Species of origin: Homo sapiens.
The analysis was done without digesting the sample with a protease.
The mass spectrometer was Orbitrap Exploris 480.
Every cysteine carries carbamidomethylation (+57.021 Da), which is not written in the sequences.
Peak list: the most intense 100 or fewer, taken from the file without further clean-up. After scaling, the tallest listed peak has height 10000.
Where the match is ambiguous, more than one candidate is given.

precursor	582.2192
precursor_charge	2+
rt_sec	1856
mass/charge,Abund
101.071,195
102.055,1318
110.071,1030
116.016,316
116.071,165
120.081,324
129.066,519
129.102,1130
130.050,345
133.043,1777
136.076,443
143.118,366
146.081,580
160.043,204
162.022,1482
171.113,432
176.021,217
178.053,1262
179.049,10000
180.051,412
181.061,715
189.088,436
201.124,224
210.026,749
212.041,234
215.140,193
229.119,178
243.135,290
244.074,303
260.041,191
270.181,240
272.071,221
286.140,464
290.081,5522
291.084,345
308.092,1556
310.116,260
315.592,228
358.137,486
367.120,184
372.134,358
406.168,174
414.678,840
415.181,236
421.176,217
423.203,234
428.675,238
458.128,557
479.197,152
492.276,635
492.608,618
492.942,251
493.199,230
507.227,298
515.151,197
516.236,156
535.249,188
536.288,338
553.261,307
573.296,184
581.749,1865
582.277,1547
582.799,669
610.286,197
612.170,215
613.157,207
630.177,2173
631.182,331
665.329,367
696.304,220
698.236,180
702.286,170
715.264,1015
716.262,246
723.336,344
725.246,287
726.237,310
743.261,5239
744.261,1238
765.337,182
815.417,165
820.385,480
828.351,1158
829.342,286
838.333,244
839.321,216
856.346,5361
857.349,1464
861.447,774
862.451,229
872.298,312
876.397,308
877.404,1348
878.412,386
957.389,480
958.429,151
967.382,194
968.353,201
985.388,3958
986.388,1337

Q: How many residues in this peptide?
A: Length: 9 residues.

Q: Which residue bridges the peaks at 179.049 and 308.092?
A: The residue matching the gap of 129.043 is glutamate (E), residue mass 129.043.

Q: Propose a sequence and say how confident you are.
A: CCHGDLLEC
Estimated confidence: firm
Not ruled out: none

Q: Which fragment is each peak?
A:
102.055 → immonium E
110.071 → immonium H
133.043 → a_1
179.049 → y_1
180.051 → y_1 13C
201.124 → internal DL-CO
215.140 → internal LE-CO
229.119 → internal DL
243.135 → internal LE
286.140 → internal GDL
290.081 → y_2-H2O
291.084 → y_2-H2O 13C
308.092 → y_2
310.116 → internal HGD
315.592 → b_5++
372.134 → b_6++
421.176 → y_3
423.203 → internal HGDL
428.675 → b_7++
458.128 → b_3
493.199 → b_8++
515.151 → b_4
612.170 → b_5-H2O
630.177 → b_5
631.182 → b_5 13C
715.264 → a_6
716.262 → a_6 13C
725.246 → b_6-H2O
743.261 → b_6
744.261 → b_6 13C
828.351 → a_7
838.333 → b_7-H2O
856.346 → b_7
857.349 → b_7 13C
957.389 → a_8
967.382 → b_8-H2O
985.388 → b_8
986.388 → b_8 13C

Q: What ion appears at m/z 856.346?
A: The peak at m/z 856.346 belongs to b_7, i.e. the first 7 residues (CCHGDLL), charge 1+.

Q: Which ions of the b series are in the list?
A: b3, b4, b5, b6, b7 and b8.